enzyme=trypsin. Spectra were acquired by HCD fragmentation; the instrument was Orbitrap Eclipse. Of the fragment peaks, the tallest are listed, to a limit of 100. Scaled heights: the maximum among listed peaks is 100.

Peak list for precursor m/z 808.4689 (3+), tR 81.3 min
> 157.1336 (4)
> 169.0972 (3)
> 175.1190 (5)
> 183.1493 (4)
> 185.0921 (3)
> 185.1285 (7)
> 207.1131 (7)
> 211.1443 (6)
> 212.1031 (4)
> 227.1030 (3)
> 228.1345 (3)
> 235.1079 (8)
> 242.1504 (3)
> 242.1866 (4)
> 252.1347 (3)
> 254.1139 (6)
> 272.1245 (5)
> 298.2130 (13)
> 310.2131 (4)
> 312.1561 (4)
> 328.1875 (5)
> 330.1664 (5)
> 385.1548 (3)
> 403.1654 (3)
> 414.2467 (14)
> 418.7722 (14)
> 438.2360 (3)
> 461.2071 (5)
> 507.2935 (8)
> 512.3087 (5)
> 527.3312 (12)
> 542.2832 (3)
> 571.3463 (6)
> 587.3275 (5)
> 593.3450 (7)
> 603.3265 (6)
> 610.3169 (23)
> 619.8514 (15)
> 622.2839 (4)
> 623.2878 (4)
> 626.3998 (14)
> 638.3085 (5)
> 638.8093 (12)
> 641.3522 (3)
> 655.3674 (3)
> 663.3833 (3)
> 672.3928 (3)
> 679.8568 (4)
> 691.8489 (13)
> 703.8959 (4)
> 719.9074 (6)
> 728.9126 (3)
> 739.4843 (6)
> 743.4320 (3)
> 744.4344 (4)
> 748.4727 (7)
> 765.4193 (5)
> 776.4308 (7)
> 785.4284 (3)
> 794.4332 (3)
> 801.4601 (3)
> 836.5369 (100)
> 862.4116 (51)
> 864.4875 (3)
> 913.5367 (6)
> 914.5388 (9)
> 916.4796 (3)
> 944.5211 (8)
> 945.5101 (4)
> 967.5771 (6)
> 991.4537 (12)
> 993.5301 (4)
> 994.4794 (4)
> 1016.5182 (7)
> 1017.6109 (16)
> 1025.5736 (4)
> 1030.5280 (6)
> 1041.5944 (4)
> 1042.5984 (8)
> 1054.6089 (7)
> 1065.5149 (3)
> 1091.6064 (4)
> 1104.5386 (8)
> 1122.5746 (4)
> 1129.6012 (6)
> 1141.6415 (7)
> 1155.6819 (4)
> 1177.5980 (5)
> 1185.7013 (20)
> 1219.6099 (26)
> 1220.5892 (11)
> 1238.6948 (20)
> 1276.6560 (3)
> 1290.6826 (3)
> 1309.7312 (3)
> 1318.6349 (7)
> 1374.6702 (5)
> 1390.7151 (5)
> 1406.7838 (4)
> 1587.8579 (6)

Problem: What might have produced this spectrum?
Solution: LKPPGVGVPTAPAPSSMPLVLPAAR - 0.99

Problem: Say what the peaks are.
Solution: 175.12 [y(1)+ +R], 414.25 [y(4)+ +PAA], 527.33 [y(5)+ +L], 626.40 [y(6)+ +V], 739.48 [y(7)+ +L], 836.54 [y(8)+ +P], 418.77 [y(8)++], 967.58 [y(9)+ +M], 1054.61 [y(10)+ +S], 1141.64 [y(11)+ +S], 1238.69 [y(12)+ +P], 619.85 [y(12)++], 1309.73 [y(13)+ +A], 655.37 [y(13)++], 1406.78 [y(14)+ +P], 703.90 [y(14)++], 1091.61 [y(23)++], 242.19 [b(2)+ +LK], 748.47 [b(8)+], 1017.61 [b(11)+ +PTA], 1185.70 [b(13)+ +PA], 728.91 [b(16)++ +PSS], 1587.86 [b(17)+ +M], 794.43 [b(17)++], 719.91 [b(16)-H2O++], 785.43 [b(17)-H2O++], 169.10 [internal AP], 183.15 [internal PL-CO], 185.09 [internal PS], 211.14 [internal PL], 252.13 [internal PPG], 254.11 [internal PSS-H2O], 272.12 [internal PSS], 310.21 [internal PLV], 403.17 [internal PSSM], 438.24 [internal PTAPA], 507.29 [internal PPGVGV]
Likely co-fragmented peptide: AILVDLEPGTMDSVR, charge 2, m/z 808.42; its peaks: 185.13 [b(2)+], 298.21 [b(3)+], 512.31 [b(5)+], 862.41 [y(8)+], 991.45 [y(9)+], 1104.54 [y(10)+], 1318.63 [y(12)+]